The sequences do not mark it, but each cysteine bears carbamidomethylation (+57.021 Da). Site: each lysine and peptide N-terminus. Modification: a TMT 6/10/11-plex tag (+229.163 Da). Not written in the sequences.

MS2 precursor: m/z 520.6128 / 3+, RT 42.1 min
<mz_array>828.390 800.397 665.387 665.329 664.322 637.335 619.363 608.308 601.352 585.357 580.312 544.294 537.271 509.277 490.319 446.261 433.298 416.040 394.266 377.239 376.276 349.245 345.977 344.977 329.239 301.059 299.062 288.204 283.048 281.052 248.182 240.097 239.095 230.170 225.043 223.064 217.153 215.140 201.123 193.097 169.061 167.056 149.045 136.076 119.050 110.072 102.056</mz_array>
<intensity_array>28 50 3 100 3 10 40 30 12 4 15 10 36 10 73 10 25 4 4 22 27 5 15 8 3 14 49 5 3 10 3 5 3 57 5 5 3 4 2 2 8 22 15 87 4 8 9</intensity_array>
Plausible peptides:
1) FCAGYLEGGK	very strong, 99%
Molecular formula: C65[13C]8H112N14[15N]2O19S | Bond coverage: 9 of 9 | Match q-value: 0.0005 | Precursor neutral mass: 1558.817 Da | Cleavage: one end was not made by the enzyme
Peak identities: y(1) (376.276) | y(2) (433.298) | y(2)^2 (217.153) | y(3) (490.319) | y(4) (619.363) | b(1) (377.239) | b(2) (537.271) | b(3) (608.308) | b(4) (665.329) | b(5) (828.390) | y(4)-H2O (601.352) | a(1) (349.245) | a(2) (509.277) | a(3) (580.312) | a(4) (637.335) | a(5) (800.397) | imm. E (102.056) | imm. Y (136.076) | cleaved tag (230.170)

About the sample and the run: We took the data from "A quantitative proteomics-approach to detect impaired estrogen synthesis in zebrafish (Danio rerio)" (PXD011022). Material from Danio rerio was analysed. The sample: material: liver; time: 21 days exposure. Protease used: trypsin. What were the spectra measured on? Q Exactive.